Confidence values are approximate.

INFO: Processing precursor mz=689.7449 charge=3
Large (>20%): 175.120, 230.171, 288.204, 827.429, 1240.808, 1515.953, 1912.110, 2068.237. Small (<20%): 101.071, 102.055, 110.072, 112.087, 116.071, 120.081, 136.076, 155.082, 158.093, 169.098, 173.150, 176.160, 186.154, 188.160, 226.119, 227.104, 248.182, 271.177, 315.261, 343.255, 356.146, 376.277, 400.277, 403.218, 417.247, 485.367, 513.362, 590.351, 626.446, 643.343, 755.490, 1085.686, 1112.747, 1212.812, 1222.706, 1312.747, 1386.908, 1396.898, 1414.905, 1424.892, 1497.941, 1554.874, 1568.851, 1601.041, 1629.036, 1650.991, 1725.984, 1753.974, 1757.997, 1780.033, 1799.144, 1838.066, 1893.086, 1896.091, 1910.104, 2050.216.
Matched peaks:
  175.120 y1+
  288.204 y2+
  417.247 y3+
  643.343 y5+
  827.429 y7+
  1312.747 y9+
  1554.874 y11+
  343.255 b1+
  400.277 b2+
  513.362 b3+
  626.446 b4+
  755.490 b5+
  1112.747 b6+
  1240.808 b7+
  1424.892 b9+
  1650.991 b11+
  1780.033 b12+
  158.093 y1-NH3+
  271.177 y2-NH3+
  315.261 a1+
  485.367 a3+
  1212.812 a7+
  1396.898 a9+
  356.146 internal PEE
  101.071 imm. Q
  102.055 imm. E
  112.087 imm. R-NH3
  230.171 cleaved tag
Leading candidate: (tmt)-LGILEK(tmt)QPSPEEIR, 0.99
Mods: a TMT 6/10/11-plex tag on the N-terminus and a TMT 6/10/11-plex tag on K6 | Theoretical neutral mass: 2066.2141 Da | Mass error: -0.6 ppm | Matched intensity: 52% | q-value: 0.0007 | From protein: Protein PRRC2C (PRRC2C, Q9Y520) | Organism: Homo sapiens | Observed mass: 2066.213 Da | Order not fixed by the main ion series: P8-S9, P10-E11

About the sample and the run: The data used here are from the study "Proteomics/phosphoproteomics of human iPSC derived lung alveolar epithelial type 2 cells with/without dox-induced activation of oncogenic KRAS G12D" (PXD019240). The sample was taken from Homo sapiens. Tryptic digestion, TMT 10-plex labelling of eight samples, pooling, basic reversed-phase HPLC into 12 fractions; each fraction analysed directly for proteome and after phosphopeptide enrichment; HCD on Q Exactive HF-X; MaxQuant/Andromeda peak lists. Sample details: strain: iPSC line with NKX2-1 GFP and SFTPC tdTomato reporters; material: iPSC-derived alveolar epithelial type 2 cells; genotype: doxycycline-inducible KRAS G12D in AAVS1; extract: whole proteome; tmt mix: doxycycline vs vehicle. Proteins were proteolysed with trypsin. Instrument for these spectra: Q Exactive HF-X. Where isotope peaks gave a fragment's charge, it was converted to its singly charged m/z.